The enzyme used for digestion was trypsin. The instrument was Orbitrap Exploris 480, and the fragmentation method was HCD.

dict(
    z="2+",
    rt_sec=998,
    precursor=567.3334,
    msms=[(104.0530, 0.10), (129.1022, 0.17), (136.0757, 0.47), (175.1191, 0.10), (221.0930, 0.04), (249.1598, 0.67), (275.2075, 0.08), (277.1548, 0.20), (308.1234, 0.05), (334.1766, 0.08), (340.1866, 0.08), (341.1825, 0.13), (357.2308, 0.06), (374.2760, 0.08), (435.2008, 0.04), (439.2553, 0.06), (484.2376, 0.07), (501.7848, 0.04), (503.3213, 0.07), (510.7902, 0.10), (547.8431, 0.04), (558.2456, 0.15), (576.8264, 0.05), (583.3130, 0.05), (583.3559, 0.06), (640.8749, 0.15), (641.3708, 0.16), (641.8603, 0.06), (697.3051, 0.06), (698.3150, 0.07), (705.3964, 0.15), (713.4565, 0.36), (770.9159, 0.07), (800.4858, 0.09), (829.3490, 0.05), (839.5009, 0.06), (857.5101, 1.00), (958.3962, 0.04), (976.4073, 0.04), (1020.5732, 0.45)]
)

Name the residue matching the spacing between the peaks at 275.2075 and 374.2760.
The step is 99.0685; valine (V) has residue mass 99.0684 and matches it.

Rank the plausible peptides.
IYGSPIEVKK
Assignment confidence: confident

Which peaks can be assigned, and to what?
129.1022 -> y1-H2O, 136.0757 -> Y immonium, 221.0930 -> internal-YG, 249.1598 -> a2, 275.2075 -> y2, 277.1548 -> b2, 308.1234 -> internal-YGS, 334.1766 -> b3, 340.1866 -> internal-PIE, 357.2308 -> y6²⁺, 374.2760 -> y3, 439.2553 -> internal-PIEV, 501.7848 -> y9-H2O²⁺, 503.3213 -> y4, 510.7902 -> y9²⁺, 713.4565 -> y6, 800.4858 -> y7, 839.5009 -> y8-H2O, 857.5101 -> y8, 1020.5732 -> y9

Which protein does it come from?
ROK family protein (Amuc_0590, B2UPF0), residues 120 to 129.

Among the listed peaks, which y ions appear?
y2, y3, y4, y6, y7, y8 and y9.

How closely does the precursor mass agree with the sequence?
m/z calculated: 567.3319. Resulting error: +2.7 ppm.